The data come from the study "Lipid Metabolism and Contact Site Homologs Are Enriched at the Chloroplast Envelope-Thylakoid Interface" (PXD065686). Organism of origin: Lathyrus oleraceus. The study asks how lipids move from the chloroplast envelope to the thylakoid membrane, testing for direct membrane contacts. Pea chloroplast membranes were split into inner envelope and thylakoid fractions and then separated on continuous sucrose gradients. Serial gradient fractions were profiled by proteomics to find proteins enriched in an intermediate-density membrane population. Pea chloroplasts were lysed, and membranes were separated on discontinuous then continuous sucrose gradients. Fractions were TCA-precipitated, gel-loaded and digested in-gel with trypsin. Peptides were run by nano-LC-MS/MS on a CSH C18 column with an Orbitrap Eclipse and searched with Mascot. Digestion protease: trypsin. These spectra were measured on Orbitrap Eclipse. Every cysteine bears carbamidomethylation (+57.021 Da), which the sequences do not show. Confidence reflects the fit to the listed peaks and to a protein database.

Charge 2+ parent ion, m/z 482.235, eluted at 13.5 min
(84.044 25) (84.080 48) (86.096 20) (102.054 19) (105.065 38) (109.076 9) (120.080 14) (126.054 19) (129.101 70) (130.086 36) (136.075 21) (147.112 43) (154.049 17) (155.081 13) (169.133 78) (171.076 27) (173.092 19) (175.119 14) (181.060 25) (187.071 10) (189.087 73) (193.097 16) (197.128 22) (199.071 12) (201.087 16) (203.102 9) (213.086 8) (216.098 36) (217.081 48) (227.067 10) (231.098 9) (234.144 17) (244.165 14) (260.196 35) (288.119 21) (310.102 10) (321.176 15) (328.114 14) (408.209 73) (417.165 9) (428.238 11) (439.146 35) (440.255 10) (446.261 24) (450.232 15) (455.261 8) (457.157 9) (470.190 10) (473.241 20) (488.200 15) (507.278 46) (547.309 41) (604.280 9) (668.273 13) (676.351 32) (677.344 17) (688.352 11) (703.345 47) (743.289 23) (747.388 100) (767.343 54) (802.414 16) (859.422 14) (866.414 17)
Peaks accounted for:
y(1) +K	147.112
y(2) +I	260.196
y(4) +GE	446.261
y(5) +T	547.309
y(6) +E	676.351
y(7) +A	747.388
b(2) +SQ(deam)	217.081
b(3) +A	288.119
b(4) +E	417.165
y(1)-H2O	129.101
y(1)-NH3	130.086
b(2)-H2O	199.071
a(2)	189.087
immonium E-H2O	84.044
immonium K-NH3	84.080
immonium L/I	86.096
immonium E	102.054
Best hit: SQ(deam)AETGEIK
Confidence: near certain, 98%
Chemical formula: C39H66N10O18; Calculated mass: 962.4557 Da; Explained intensity: 40%; Neutral mass: 962.455 Da; Residues whose order the peaks leave open: S1-Q2, G6-E7